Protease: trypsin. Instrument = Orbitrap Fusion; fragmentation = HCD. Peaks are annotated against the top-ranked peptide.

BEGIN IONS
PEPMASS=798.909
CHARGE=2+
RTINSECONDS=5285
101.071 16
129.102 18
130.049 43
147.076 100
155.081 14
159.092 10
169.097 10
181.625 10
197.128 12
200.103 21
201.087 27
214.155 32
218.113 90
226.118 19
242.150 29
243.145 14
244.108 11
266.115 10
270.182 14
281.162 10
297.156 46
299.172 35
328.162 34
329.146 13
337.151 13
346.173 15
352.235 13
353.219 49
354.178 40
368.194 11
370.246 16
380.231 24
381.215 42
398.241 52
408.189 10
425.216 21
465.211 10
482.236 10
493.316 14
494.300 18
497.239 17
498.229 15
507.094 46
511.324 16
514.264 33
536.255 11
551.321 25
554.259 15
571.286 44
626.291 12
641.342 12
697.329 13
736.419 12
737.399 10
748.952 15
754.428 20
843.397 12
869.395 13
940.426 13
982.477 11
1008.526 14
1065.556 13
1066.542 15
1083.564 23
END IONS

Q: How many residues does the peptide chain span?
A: Peptide length = 16 residues.

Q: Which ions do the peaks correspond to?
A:
147.076  y1
218.113  y2
398.241  b4
297.156  int(PAQ)
571.286  y6
130.049  y1-NH3
381.215  b4-NH3
354.178  int(QGPA)
299.172  b3
328.162  y3-H2O
514.264  y5
214.155  a2
242.150  b2
201.087  y2-NH3
551.321  b6-NH3
380.231  b4-H2O
1083.564  b11
200.103  y2-H2O
754.428  b7
226.118  int(GPA)
494.300  b5-NH3
497.239  y5-NH3
370.246  a4
511.324  b5
101.071  a1
1066.542  b11-NH3
346.173  y3
554.259  y6-NH3
1008.526  b10-H2O
155.081  int(GP)
270.182  int(IGV)
493.316  b5-H2O
329.146  y3-NH3
1065.556  b11-H2O
736.419  b7-H2O
843.397  y9
368.194  int(PAQA)
244.108  int(GW)
281.162  b3-H2O
169.097  int(PA)
159.092  Imm-W
737.399  b7-NH3

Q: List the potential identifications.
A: QIGVIGWGSQGPAQAQ (confidence 0.99)